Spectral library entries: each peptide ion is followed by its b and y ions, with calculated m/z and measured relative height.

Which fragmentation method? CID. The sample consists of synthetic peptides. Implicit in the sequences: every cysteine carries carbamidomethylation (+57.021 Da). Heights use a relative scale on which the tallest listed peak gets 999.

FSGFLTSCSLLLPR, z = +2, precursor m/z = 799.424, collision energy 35
```
235.108,11 [b2]
272.172,570 [y2]
292.129,46 [b3]
385.256,710 [y3]
429.747,2 [y7^2+]
439.198,76 [b4]
498.340,312 [y4]
552.282,193 [b5]
580.329,39 [y10^2+]
611.424,135 [y5]
653.329,130 [b6]
682.374,120 [y12^2+]
698.456,312 [y6]
725.890,52 [y13^2+]
740.361,136 [b7]
858.487,555 [y7]
900.392,72 [b8]
945.519,781 [y8]
987.424,61 [b9]
1046.566,999 [y9]
1100.508,151 [b10]
1159.650,438 [y10]
1213.592,541 [b11]
1306.719,25 [y11]
1326.676,616 [b12]
1363.740,26 [y12]
1423.729,28 [b13]
1450.772,26 [y13]
```

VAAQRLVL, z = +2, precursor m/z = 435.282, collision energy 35
```
132.102,65 [y1]
171.113,112 [b2]
231.170,70 [y2]
242.150,42 [b3]
250.681,7 [y4^2+]
320.200,154 [b6^2+]
344.254,14 [y3]
350.229,256 [y6^2+]
369.735,999 [b7^2+]
370.208,304 [b4]
385.748,29 [y7^2+]
500.355,32 [y4]
526.310,34 [b5]
628.414,62 [y5]
639.394,218 [b6]
699.451,329 [y6]
738.462,249 [b7]
770.488,39 [y7]
```

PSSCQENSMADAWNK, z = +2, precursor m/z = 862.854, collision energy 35
```
261.156,160 [y2]
272.124,10 [b3]
418.192,15 [y7^2+]
432.155,81 [b4]
447.235,359 [y3]
461.708,5 [y8^2+]
518.272,897 [y4]
560.213,165 [b5]
633.299,415 [y5]
647.280,7 [y11^2+]
689.256,293 [b6]
704.336,538 [y6]
727.295,84 [y12^2+]
770.811,123 [y13^2+]
803.299,249 [b7]
814.327,41 [y14^2+]
835.377,355 [y7]
890.331,103 [b8]
922.409,420 [y8]
1021.371,116 [b9]
1036.452,641 [y9]
1092.408,152 [b10]
1165.494,475 [y10]
1207.435,999 [b11]
1278.473,259 [b12]
1293.553,205 [y11]
1453.583,143 [y12]
1464.552,162 [b13]
1540.615,180 [y13]
1578.595,92 [b14]
1627.648,44 [y14]
```

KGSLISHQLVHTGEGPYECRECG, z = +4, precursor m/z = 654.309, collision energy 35
```
186.124,2 [b2]
236.070,66 [y2]
250.166,1 [b5^2+]
261.110,23 [y4^2+]
273.156,7 [b3]
284.496,13 [b8^3+]
322.191,4 [b9^3+]
341.126,53 [y5^2+]
355.213,20 [b10^3+]
362.211,37 [b7^2+]
365.113,20 [y3]
386.240,19 [b4]
400.900,25 [b11^3+]
405.647,41 [y6^2+]
426.240,97 [b8^2+]
434.582,26 [b12^3+]
453.589,41 [b13^3+]
482.782,92 [b9^2+]
487.179,57 [y7^2+]
496.604,108 [b14^3+]
499.324,37 [b5]
515.611,420 [b15^3+]
521.214,175 [y4]
532.317,100 [b10^2+]
535.705,324 [y8^2+]
547.962,220 [b16^3+]
564.216,280 [y9^2+]
586.356,128 [b6]
600.846,283 [b11^2+]
602.316,214 [b17^3+]
628.737,842 [y10^2+]
631.274,175 [y16^3+]
676.960,41 [y17^3+]
679.881,50 [b13^2+]
681.244,629 [y5]
698.674,59 [b19^3+]
705.971,56 [y18^3+]
707.772,127 [y12^2+]
723.415,121 [b7]
743.665,31 [y19^3+]
744.402,496 [b14^2+]
750.708,199 [b20^3+]
772.913,999 [b15^2+]
776.301,69 [y13^2+]
781.360,29 [y20^3+]
793.722,699 [b21^3+]
810.287,594 [y6]
810.371,594 [y21^3+]
821.439,52 [b16^2+]
825.835,66 [y14^2+]
829.378,598 [y22^3+]
851.473,97 [b8]
882.377,181 [y15^2+]
902.971,458 [b17^2+]
946.407,110 [y16^2+]
964.557,16 [b9]
967.492,165 [b18^2+]
973.350,181 [y7]
1014.936,11 [y17^2+]
1047.507,20 [b19^2+]
1058.452,28 [y18^2+]
1063.626,38 [b10]
1070.403,98 [y8]
1114.994,5 [y19^2+]
1127.424,74 [y9]
1171.536,1 [y20^2+]
1190.079,1 [b21^2+]
1200.685,8 [b11]
1243.563,1 [y22^2+]
1256.467,10 [y10]
1301.732,1 [b12]
1313.489,12 [y11]
1358.754,1 [b13]
1414.536,3 [y12]
1487.797,1 [b14]
1544.818,1 [b15]
1551.595,1 [y13]
```

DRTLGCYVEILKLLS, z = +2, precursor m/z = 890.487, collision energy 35
```
272.135,4 [b2]
332.218,5 [y3]
373.183,6 [b3]
408.265,3 [y7^2+]
460.313,47 [y4]
483.229,11 [b8^2+]
486.267,18 [b4]
543.289,12 [b5]
547.750,44 [b9^2+]
573.397,30 [y5]
604.292,77 [b10^2+]
619.347,4 [y10^2+]
647.857,8 [y11^2+]
660.834,50 [b11^2+]
686.481,26 [y6]
703.319,36 [b6]
704.399,15 [y12^2+]
724.882,108 [b12^2+]
754.923,78 [y13^2+]
781.424,999 [b13^2+]
815.524,63 [y7]
832.974,148 [y14^2+]
837.966,788 [b14^2+]
866.383,68 [b7]
914.592,9 [y8]
965.451,137 [b8]
1077.655,14 [y9]
1094.494,235 [b9]
1207.578,335 [b10]
1237.686,6 [y10]
1294.708,6 [y11]
1320.662,511 [b11]
1407.792,3 [y12]
1448.757,67 [b12]
1508.839,6 [y13]
1561.841,3 [b13]
```